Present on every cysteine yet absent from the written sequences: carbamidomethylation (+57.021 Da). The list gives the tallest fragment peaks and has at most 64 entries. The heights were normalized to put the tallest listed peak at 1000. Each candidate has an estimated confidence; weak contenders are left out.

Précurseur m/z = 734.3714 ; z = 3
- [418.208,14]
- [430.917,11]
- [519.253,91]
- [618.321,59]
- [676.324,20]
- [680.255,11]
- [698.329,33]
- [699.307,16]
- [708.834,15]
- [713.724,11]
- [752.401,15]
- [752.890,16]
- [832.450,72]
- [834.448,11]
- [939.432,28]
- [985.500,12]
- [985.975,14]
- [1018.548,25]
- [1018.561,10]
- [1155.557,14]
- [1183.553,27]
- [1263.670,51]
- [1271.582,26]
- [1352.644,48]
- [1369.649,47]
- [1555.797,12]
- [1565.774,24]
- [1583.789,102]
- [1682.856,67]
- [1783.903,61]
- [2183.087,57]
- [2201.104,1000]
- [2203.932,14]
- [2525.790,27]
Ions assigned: 418.21 [y4] | 519.25 [y5 +T] | 618.32 [y6 +V] | 832.45 [y7 +K[+86.0368]] | 1018.55 [y9 +SV] | 752.40 [y14^2+] | 698.33 [b6] | 939.43 [b9 +PGS] | 1183.55 [b11 +PF] | 1369.65 [b13 +SV] | 1583.79 [b14 +K[+86.0368]] | 1682.86 [b15 +V] | 1783.90 [b16 +T] | 985.50 [b18^2+ +GE] | 1352.64 [b13-NH3] | 676.32 [b13-H2O^2+] | 1565.77 [b14-H2O] | 1155.56 [a11] | 1555.80 [a14] | 2201.10 [prec]
Putative peptide: FADQHVPGSPFSVK[+86.0368]VTGEGR
Confidence: 0.40

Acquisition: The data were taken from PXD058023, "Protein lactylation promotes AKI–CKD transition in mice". Sample: Mus musculus. Kidney tissue ground in liquid nitrogen and lysed in 8 M urea with deacetylase inhibitors (NAM, TSA). Proteins reduced with DTT, alkylated with iodoacetamide and digested with trypsin. Lactyl-lysine peptides enriched, analysed by LC-MS/MS on a timsTOF Pro. Protease for the digest: trypsin. Acquired on timsTOF Pro. Charge deconvolution was applied to those fragments whose charge was readable.